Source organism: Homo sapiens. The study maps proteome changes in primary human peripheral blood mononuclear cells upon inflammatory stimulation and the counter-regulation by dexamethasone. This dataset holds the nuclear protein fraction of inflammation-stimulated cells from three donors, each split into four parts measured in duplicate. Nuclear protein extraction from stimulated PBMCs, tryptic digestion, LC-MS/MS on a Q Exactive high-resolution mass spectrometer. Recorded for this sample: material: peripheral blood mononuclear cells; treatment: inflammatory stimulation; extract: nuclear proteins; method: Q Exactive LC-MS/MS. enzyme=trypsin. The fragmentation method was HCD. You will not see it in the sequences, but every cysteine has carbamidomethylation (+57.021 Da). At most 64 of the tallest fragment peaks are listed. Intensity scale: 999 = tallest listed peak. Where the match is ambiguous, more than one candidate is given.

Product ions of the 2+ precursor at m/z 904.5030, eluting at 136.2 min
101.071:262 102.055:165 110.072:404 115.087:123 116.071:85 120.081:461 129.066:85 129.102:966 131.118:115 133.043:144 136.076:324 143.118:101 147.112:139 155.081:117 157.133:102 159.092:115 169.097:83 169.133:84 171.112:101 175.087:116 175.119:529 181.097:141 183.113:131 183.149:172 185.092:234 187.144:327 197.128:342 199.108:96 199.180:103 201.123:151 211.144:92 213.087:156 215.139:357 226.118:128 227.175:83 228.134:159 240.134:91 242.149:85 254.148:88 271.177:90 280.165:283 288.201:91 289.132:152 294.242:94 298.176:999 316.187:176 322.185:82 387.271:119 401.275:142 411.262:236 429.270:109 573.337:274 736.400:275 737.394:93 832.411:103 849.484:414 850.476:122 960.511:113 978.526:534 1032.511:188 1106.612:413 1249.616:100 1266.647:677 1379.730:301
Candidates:
- LTTLLCKELYGEVIR (very strong, 99%)
Precursor mass error: +0.0 ppm
Matched intensity: 55%
Protein match: Phosphatidylinositol 3,4,5-trisphosphate 5-phosphatase 1 (INPP5D, Q92835)
Location: 212-226
Species: Homo sapiens
Observed mass: 1806.991 Da
Peak labels: 175.119 y1, 288.201 y2, 387.271 y3, 573.337 y5, 736.400 y6, 849.484 y7, 978.526 y8, 1106.612 y9, 1266.647 y10, 1379.730 y11, 215.139 b2, 316.187 b3, 429.270 b4, 271.177 y2-NH3, 960.511 y8-H2O, 1249.616 y10-NH3, 197.128 b2-H2O, 298.176 b3-H2O, 411.262 b4-H2O, 187.144 a2, 401.275 a4, 199.180 LL-CO internal, 227.175 LL internal, 289.132 CK internal, 102.055 immonium E, 133.043 immonium C(cam), 136.076 immonium Y